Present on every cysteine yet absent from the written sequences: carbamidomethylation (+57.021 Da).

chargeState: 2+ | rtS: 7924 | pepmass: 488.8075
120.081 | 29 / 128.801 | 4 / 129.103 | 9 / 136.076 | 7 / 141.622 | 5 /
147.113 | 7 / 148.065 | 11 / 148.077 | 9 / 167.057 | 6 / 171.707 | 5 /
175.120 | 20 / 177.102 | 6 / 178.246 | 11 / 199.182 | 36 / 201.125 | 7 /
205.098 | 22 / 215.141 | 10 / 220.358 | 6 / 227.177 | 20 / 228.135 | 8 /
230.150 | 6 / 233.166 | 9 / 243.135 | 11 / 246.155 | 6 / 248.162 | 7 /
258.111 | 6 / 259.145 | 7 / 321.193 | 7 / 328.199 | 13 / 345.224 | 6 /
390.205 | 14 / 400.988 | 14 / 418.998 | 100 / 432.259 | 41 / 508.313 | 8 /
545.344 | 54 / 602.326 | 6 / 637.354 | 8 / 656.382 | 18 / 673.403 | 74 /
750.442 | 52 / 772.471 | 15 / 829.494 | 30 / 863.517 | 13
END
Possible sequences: {"IILEFLTK": 0.99}
Mods: none | Monoisotopic mass: 975.6005 Da | Bond coverage: 6 of 7 | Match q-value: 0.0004 | Protein: DRIM domain-containing protein (utp-20, Q19545) | Organism: Caenorhabditis elegans | Order not shown by the fragments: F5-L6
Peaks accounted for: 147.113: y(1), 248.162: y(2), 508.313: y(4), 637.354: y(5), 750.442: y(6), 863.517: y(7), 432.259: y(7)^2, 227.177: b(2), 129.103: y(1)-H2O, 230.150: y(2)-H2O, 199.182: a(2), 390.205: int(LEF), 120.081: imm(F)

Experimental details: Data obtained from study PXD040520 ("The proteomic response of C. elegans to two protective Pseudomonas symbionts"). Organism of origin: Caenorhabditis elegans. About 1,500 worms per replicate were lysed with SDS/guanidinium buffer, sonicated with glass beads, reduced, alkylated and digested by SP3. Label-free DDA HCD nanoLC-MS/MS used a 2 h gradient on a 50 cm C18 column with an Orbitrap Fusion Lumos. Experimental condition: material: whole body; genotype: wild type; treatment: Pseudomonas lurida MYb11; time: 12 h post L4 (young adult); medium: peptone-free medium plates. The proteins had been digested by trypsin. Instrument: Orbitrap Fusion Lumos (fragmentation by HCD).